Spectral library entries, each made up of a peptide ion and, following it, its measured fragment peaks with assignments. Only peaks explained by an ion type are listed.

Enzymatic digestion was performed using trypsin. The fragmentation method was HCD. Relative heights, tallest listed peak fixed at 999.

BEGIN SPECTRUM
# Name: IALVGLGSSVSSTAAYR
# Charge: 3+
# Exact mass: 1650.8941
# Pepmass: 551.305
136.076;242 (immonium Y) / 143.119;190 (int GL-28) / 157.134;327 (a2) / 171.114;111 (int GL) / 175.120;405 (y1) / 185.129;593 (b2) /
185.164;212 (int LV-28) / 213.161;101 (int LV) / 298.214;276 (b3) / 341.222;107 (int ALVG) / 409.222;205 (y3) / 454.307;167 (b5) /
480.258;341 (y4) / 581.307;276 (y5) / 668.339;381 (y6) / 755.371;999 (y7) / 854.444;100 (y8) / 1085.528;113 (y11)
END SPECTRUM
Confidence: 99%